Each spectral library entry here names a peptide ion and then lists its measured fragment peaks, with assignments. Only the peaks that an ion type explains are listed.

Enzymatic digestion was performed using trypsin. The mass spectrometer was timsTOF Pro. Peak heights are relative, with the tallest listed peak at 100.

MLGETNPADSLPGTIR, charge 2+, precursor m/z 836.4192
217.141 9 a2
288.121 14 int GET
300.156 9 int LGE
302.157 8 b3
401.205 12 int LGET
403.202 13 a4
431.191 24 b4
446.265 18 y4
513.783 23 y10++
514.241 9 b5-H2O
532.238 19 b5
543.327 77 y5
628.274 10 b6-H2O
629.260 14 b6-NH3
646.285 27 b6
656.409 20 y6
714.367 9 y14++
743.430 22 y7
827.919 9 prec-NH3++
929.409 11 b9
1026.558 100 y10
1112.486 38 b11-NH3
1140.604 12 y11
1540.787 15 y15
1671.832 54 prec
Match confidence: very high

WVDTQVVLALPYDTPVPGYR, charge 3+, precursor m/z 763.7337
258.162 10 a2
261.126 24 int PY
345.143 21 int DTQ
376.150 39 int PYD
395.229 11 int TPVP
401.185 11 b3
475.231 21 y4-NH3
492.258 16 y4
514.264 21 int PVPGY
574.275 15 y10-NH3++
630.278 10 b5
673.318 9 int PYDTPV
688.379 80 y6
729.363 47 b6
828.427 68 b7
904.455 17 y8
1067.516 11 y9
1164.562 100 y10
1277.643 18 y11
Match confidence: very high

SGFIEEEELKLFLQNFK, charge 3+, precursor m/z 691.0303
259.095 14 int EE
261.161 7 int FI
292.131 34 b3
294.183 12 y2
372.179 13 int IEE
388.136 15 int EEE
391.197 12 y3-NH3
405.210 5 b4
408.225 15 y3
501.218 4 int IEEE
516.244 4 b5-H2O
517.177 14 int EEEE
518.275 8 y4-H2O
519.252 4 y4-NH3
536.281 22 y4
649.365 27 y5
695.893 4 y11-H2O++
696.387 8 y11-NH3++
704.900 4 y11++
796.436 38 y6
824.933 21 y13-H2O++
833.939 93 y13++
909.522 33 y7
1037.612 17 y8
1150.704 7 y9
1279.730 9 y10
1519.793 18 y12-H2O
1520.817 8 y12-NH3
1537.827 49 y12
1649.862 33 y13-NH3
1761.913 9 y14-H2O
1779.946 100 y14
1909.019 4 y15-H2O
1927.025 14 y15
Match confidence: very high

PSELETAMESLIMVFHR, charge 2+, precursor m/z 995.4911
286.142 4 a3
296.125 21 b3-H2O
312.173 6 y2
314.137 14 b3
399.224 5 a4
427.214 20 b4
459.208 5 int SELE
459.241 9 y3
528.266 3 a5
538.244 4 b5-H2O
556.259 31 b5
558.311 10 y4
689.351 34 y5
802.435 21 y6
915.536 11 y7
946.956 3 y16++
986.500 3 prec-H2O++
986.971 3 prec-NH3++
1170.536 3 b11-H2O
1989.975 100 prec
Match confidence: very high

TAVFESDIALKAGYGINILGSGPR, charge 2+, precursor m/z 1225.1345
272.165 22 b3
416.228 66 y4
473.247 59 y5
548.272 36 b5
586.331 65 y6
699.414 32 y7
732.321 22 b7-H2O
750.331 83 b7
813.463 55 y8
835.417 52 a8
863.411 94 b8
916.442 52 b9-H2O
934.449 100 b9
983.564 92 y10
1047.532 45 b10
1146.637 22 y11
Match confidence: high

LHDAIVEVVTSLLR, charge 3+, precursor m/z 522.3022
227.178 4 int LL
251.153 11 b2
335.718 5 y6-H2O++
366.183 6 b3
401.283 8 y3
437.218 15 b4
470.302 4 y4-H2O
471.291 4 y4-NH3
488.318 44 y4
532.282 5 b5-H2O
550.299 50 b5
589.369 100 y5
591.361 7 y11-H2O++
649.363 34 b6
671.418 6 y6-NH3
688.438 37 y6
778.413 48 b7
849.489 8 a8
877.484 5 b8
898.542 7 y8-H2O
Match confidence: very high